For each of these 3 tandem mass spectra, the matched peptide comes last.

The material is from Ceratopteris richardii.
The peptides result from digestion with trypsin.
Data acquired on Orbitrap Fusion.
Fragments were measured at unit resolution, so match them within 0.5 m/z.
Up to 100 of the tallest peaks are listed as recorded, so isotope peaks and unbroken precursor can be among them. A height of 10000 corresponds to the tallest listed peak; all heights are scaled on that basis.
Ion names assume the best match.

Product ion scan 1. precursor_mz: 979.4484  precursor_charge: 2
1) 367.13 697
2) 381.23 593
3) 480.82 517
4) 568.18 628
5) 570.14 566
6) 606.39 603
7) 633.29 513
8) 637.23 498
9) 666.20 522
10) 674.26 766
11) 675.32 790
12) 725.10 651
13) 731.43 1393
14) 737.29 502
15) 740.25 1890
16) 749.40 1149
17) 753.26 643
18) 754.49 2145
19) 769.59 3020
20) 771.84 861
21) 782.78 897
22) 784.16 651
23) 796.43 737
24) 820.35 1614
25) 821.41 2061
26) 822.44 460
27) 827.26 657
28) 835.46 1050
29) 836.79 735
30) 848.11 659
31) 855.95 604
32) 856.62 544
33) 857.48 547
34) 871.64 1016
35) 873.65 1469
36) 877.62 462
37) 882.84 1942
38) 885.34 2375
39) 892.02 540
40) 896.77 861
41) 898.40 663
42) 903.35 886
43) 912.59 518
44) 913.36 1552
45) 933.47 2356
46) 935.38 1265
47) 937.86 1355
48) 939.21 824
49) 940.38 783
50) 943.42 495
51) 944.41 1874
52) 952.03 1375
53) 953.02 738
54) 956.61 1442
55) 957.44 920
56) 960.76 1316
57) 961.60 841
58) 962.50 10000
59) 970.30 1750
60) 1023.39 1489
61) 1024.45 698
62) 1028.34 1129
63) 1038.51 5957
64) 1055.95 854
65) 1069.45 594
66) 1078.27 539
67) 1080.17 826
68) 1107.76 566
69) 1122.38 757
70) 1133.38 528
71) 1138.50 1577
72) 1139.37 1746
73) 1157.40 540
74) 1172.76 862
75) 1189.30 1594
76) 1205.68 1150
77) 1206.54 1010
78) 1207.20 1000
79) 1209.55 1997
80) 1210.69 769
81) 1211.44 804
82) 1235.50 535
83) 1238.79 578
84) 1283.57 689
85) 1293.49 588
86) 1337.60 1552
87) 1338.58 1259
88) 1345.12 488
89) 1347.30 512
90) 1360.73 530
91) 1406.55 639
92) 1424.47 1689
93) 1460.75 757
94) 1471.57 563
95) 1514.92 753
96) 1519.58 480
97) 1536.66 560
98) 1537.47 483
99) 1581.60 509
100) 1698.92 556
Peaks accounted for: [(666.20, "y5"), (753.26, "y6"), (1023.39, "y9"), (1138.50, "y10"), (1209.55, "y11"), (1337.60, "y13"), (769.59, "y15 2+"), (749.40, "b8"), (820.35, "b9"), (935.38, "b10"), (1406.55, "b15"), (835.46, "y7-NH3"), (731.43, "b8-H2O"), (970.30, "precursor-H2O 2+"), (1024.45, "y9 iso1"), (1210.69, "y11 iso1"), (1338.58, "y13 iso1")]
Assignment: DYAALSGAAN[Deamidated]GNVSNETFR
Confidence in the match: very likely
Alternative assignments: none found
Precursor mass error: +0.5 ppm
Intensity explained: 20%
Taxon: Ceratopteris richardii

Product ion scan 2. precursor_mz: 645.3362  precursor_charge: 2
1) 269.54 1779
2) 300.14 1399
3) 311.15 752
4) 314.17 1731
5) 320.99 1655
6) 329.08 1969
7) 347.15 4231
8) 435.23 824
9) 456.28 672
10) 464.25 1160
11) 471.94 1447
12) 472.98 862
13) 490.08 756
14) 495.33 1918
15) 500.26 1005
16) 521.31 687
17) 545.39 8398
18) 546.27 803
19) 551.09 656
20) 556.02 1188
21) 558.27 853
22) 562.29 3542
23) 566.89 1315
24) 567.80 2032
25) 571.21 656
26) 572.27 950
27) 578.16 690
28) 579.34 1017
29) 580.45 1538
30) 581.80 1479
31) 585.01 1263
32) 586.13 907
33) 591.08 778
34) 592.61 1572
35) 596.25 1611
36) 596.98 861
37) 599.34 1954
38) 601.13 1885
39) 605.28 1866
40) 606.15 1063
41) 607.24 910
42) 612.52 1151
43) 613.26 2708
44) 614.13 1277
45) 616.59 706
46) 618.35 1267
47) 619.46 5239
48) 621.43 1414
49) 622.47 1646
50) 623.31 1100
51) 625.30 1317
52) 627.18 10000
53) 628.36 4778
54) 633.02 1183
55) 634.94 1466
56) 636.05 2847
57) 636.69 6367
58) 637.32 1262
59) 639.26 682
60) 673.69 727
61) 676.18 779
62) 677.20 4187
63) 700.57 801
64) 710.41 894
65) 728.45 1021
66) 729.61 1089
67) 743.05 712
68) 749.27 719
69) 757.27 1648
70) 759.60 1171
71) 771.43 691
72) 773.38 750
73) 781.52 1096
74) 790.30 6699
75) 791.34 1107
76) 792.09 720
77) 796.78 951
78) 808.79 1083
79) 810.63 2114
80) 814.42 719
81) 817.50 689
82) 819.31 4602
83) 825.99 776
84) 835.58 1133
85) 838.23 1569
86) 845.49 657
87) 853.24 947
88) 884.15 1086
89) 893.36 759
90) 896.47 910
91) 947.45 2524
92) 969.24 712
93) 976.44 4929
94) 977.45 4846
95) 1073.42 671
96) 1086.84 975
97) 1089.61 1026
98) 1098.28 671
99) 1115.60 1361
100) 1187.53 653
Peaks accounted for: [(562.29, "y4"), (677.20, "y5"), (790.30, "y6"), (976.44, "y7"), (1089.61, "y8"), (545.39, "y8 2+"), (314.17, "b3"), (500.26, "b4"), (613.26, "b5"), (728.45, "b6"), (1115.60, "b9"), (773.38, "y6-NH3"), (710.41, "b6-H2O"), (636.69, "precursor-H2O 2+"), (614.13, "b5 iso1"), (791.34, "y6 iso1")]
Assignment: SLLWIDQMQR
Confidence in the match: near certain
Alternative assignments: none found
Precursor mass error: -1.5 ppm
Intensity explained: 28%
Taxon: Ceratopteris richardii

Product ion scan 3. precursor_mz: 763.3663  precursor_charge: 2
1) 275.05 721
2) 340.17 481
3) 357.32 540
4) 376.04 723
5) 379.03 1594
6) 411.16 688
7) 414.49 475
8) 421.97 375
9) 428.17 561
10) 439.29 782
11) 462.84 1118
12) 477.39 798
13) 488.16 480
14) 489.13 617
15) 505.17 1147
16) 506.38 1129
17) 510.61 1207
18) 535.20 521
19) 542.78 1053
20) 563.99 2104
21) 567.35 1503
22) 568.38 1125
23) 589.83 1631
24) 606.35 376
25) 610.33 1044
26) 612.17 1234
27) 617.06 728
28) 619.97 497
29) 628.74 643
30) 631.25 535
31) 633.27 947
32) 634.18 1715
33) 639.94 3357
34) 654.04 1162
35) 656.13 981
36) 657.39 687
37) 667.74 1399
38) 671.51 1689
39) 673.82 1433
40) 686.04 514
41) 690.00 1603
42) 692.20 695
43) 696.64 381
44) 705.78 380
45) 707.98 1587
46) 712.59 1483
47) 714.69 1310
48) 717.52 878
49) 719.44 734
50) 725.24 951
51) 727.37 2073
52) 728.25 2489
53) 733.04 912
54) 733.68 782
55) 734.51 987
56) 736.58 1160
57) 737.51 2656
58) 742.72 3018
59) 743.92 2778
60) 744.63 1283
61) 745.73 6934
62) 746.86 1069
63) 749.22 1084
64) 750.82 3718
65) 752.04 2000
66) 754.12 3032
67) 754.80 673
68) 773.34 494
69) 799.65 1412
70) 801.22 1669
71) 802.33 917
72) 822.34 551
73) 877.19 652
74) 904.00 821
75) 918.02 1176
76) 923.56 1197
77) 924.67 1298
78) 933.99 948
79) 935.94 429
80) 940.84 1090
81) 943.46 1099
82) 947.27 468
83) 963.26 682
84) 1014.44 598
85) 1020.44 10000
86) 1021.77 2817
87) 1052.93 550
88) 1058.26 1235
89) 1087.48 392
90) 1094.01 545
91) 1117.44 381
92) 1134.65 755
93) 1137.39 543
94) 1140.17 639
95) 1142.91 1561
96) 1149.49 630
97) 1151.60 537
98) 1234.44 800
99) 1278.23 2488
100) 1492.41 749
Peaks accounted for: [(439.29, "y3"), (567.35, "y4"), (923.56, "y8"), (1020.44, "y9"), (510.61, "y9 2+"), (1149.49, "y10"), (639.94, "y11 2+"), (376.04, "b3"), (505.17, "b4"), (754.12, "precursor-H2O 2+")]
Assignment: VFEEPAADVQYEK via the M+1 peak
Confidence in the match: near certain
Alternative assignments: none found
Intensity explained: 19%
Taxon: Ceratopteris richardii